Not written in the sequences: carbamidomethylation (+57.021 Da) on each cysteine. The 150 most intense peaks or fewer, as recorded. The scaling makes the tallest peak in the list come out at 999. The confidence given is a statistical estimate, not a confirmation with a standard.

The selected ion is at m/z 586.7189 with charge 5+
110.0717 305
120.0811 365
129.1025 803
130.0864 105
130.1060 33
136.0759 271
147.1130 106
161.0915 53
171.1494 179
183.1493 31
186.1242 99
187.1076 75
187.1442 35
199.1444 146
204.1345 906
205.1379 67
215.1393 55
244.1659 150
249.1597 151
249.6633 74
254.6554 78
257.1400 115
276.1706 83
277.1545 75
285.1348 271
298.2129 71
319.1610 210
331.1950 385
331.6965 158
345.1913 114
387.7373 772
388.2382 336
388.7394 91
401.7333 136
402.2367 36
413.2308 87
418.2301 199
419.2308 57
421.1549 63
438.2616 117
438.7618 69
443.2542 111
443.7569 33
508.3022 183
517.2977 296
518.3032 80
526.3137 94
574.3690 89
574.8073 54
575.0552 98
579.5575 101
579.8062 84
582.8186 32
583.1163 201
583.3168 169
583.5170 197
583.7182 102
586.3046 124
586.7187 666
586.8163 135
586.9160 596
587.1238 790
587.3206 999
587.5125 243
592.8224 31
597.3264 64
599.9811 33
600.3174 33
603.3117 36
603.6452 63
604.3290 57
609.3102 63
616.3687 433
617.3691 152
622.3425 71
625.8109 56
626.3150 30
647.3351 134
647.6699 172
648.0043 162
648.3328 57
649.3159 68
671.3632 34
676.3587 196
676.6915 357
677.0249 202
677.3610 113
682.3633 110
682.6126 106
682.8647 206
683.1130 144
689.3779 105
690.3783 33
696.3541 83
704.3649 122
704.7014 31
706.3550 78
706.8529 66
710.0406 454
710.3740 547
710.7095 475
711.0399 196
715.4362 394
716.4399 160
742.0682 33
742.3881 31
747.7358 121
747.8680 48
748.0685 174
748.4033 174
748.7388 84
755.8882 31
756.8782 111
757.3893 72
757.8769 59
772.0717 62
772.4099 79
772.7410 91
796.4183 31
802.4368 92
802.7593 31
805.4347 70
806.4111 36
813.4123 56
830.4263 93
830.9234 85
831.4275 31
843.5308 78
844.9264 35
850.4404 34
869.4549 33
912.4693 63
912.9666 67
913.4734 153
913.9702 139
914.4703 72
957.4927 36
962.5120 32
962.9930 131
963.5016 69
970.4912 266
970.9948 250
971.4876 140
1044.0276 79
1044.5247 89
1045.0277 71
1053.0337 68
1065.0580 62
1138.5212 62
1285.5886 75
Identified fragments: 147.1130: y1 +K | 204.1345: y2 +G | 319.1610: y3 +D | 418.2301: y4 +V | 517.2977: y5 +V | 616.3687: y6 +V | 715.4362: y7 +V | 843.5308: y8 +K | 676.3587: y18³⁺ | 710.0406: y19³⁺ +T | 747.7358: y20³⁺ +L | 285.1348: b2 +HF | 413.2308: b3 +K | 526.3137: b4 +L | 689.3779: b5 +Y | 345.1913: b5²⁺ | 401.7333: b6²⁺ +L | 913.4734: b15²⁺ | 609.3102: b15³⁺ | 970.4912: b16²⁺ +N | 647.3351: b16³⁺ | 1044.0276: b17²⁺ +F | 696.3541: b17³⁺ | 772.0717: b19³⁺ +KV | 129.1025: y1-H2O | 130.0864: y1-NH3 | 186.1242: y2-H2O | 187.1076: y2-NH3 | 508.3022: b4-H2O | 254.6554: b4-H2O²⁺ | 671.3632: b5-H2O | 443.2542: b7-H2O²⁺ | 257.1400: a2 | 583.1163: precursor-H2O⁵⁺ | 583.3168: precursor-NH3⁵⁺ | 586.7187: precursor⁵⁺ | 171.1494: int VV-CO | 187.1442: int LT-CO | 199.1444: int VV | 215.1393: int LT | 249.1597: int LY-CO | 276.1706: int FK | 277.1545: int LY | 298.2129: int VVV | 110.0717: imm. H | 120.0811: imm. F | 136.0759: imm. Y | 130.1060: y1-H2O 13C | 205.1379: y2 13C | 402.2367: b6²⁺ 13C | 419.2308: y4 13C | 443.7569: b7-H2O²⁺ 13C | 518.3032: y5 13C | 583.5170: precursor-NH3⁵⁺ 13C | 583.7182: precursor-NH3⁵⁺ 13C2 | 586.9160: precursor⁵⁺ 13C | 617.3691: y6 13C | 647.6699: b16³⁺ 13C | 648.0043: b16³⁺ 13C2 | 648.3328: b16³⁺ 13C3 | 676.6915: y18³⁺ 13C | 677.0249: y18³⁺ 13C2 | 677.3610: y18³⁺ 13C3 | 690.3783: b5 13C | 710.3740: y19³⁺ 13C | 710.7095: y19³⁺ 13C2 | 711.0399: y19³⁺ 13C3 | 716.4399: y7 13C | 748.0685: y20³⁺ 13C | 748.4033: y20³⁺ 13C2 | 748.7388: y20³⁺ 13C3 | 772.4099: b19³⁺ 13C | 772.7410: b19³⁺ 13C2 | 913.9702: b15²⁺ 13C | 914.4703: b15²⁺ 13C2 | 970.9948: b16²⁺ 13C | 1044.5247: b17²⁺ 13C | 1045.0277: b17²⁺ 13C2
Likeliest peptide: HFKLYLTSSTERFSQNFKVVVVDGK
P(correct): 0.99
Modified residues: none
Elemental formula: C135H209N35O38
Explained intensity: 64%
From protein: Disintegrin and metalloproteinase domain-containing protein 17 (ADAM17, P78536)
Precursor neutral mass: 2928.558 Da
Residues whose order the peaks leave open: H1-F2, S8-Q15

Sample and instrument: Organism(s): Homo sapiens. The proteins underwent trypsin digestion. Fragmented using HCD.